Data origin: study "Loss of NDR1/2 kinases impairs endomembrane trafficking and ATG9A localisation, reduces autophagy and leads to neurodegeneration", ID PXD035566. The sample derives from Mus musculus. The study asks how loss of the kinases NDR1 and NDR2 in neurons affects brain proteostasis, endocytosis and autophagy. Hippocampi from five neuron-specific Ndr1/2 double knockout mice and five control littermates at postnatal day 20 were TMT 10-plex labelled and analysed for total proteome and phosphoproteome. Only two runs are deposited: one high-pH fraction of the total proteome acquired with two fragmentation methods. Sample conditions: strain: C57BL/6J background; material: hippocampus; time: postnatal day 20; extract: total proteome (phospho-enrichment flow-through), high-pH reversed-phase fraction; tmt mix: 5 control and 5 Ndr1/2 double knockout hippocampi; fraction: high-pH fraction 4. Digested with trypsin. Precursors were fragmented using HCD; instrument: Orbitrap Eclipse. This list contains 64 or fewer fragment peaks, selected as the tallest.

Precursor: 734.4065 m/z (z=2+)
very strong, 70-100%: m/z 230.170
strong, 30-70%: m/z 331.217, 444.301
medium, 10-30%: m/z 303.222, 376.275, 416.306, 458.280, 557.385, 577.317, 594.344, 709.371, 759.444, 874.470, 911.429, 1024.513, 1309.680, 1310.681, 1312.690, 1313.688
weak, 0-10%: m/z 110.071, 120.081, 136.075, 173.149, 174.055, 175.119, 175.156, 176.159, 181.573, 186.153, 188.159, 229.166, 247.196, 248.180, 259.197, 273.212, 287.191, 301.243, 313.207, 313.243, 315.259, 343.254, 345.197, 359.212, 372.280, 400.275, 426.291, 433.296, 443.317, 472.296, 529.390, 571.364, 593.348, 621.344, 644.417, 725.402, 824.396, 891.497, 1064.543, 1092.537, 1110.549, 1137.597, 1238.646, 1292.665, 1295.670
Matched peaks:
| m/z | ion |
|---|---|
| 376.275 | y1 |
| 594.344 | y2 |
| 709.371 | y3 |
| 824.396 | y4 |
| 911.429 | y5 |
| 1024.513 | y6 |
| 1137.597 | y7 |
| 331.217 | b1 |
| 444.301 | b2 |
| 557.385 | b3 |
| 644.417 | b4 |
| 759.444 | b5 |
| 874.470 | b6 |
| 1092.537 | b7 |
| 577.317 | y2-NH3 |
| 426.291 | b2-H2O |
| 303.222 | a1 |
| 416.306 | a2 |
| 529.390 | a3 |
| 1064.543 | a7 |
| 725.402 | p-H2O++ |
| 230.170 | tag ion |
Best match: [+229.1629]-TILSDDW[+31.9898]K[+229.1629] (90%)
Theoretical neutral mass: 1466.8023 Da; Matched intensity: 64%; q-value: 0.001; Organism: Mus musculus